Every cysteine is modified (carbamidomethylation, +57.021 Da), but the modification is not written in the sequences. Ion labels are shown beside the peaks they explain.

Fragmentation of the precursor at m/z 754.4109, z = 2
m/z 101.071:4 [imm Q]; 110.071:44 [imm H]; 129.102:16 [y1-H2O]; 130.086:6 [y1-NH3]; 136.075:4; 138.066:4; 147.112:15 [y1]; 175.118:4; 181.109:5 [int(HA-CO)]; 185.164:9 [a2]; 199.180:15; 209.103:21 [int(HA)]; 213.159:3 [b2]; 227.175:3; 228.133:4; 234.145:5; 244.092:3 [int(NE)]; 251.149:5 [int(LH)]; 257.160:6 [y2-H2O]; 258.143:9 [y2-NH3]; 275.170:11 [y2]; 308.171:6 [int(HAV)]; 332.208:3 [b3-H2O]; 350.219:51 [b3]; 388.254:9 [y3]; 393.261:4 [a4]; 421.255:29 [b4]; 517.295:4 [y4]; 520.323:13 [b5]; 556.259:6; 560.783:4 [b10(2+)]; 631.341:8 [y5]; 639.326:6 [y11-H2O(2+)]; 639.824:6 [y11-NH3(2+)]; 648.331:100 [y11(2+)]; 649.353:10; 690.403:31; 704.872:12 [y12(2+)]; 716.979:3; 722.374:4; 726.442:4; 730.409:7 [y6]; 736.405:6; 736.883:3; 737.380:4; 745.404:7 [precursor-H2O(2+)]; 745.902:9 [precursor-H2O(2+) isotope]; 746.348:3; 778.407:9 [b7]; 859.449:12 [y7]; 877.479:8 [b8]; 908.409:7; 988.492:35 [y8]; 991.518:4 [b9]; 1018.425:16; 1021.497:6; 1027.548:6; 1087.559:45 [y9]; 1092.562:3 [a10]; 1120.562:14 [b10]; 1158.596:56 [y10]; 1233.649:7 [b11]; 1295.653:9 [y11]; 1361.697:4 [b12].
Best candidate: VLHAVEEVNELQK
Assignment confidence: very strong, 99%
Modified residues: none
Backbone bonds with an ion: 12 of 12
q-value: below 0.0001
Precursor neutral mass: 1506.807 Da
Order taken from the database: none

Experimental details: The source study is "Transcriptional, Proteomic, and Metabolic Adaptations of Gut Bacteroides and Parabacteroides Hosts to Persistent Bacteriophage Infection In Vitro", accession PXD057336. The proteins had been digested by trypsin. Spectra from Orbitrap Exploris 480, fragmentation method HCD.